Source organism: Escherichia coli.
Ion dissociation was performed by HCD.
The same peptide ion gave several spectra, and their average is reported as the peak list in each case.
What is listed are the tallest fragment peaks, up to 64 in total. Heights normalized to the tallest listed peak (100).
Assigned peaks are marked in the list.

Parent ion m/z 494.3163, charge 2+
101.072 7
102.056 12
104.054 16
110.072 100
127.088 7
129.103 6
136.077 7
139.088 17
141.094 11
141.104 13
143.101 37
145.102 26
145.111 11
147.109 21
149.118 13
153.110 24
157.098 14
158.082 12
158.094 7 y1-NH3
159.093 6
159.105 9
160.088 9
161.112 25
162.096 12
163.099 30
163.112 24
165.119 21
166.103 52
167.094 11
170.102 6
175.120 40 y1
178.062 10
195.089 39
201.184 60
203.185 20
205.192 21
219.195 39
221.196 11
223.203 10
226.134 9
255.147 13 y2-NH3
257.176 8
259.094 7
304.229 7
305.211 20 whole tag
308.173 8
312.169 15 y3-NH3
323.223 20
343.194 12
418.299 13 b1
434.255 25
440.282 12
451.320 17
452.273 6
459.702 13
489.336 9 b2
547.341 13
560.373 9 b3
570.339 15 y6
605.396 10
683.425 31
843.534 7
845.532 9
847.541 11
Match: (itraq8)-LAAVGPR
Estimated confidence: 0.90
Next best: none
Modifications: an iTRAQ 8-plex tag on the N-terminus
Formula: C37[13C]7H78N13[15N]O11
Theoretical neutral mass: 986.6180 Da
Share of listed intensity explained: 12%
Bonds covered: 4 of 6
Source protein: Glycerol-3-phosphate acyltransferase (plsB, P0A7A7)
Protein positions: 203-209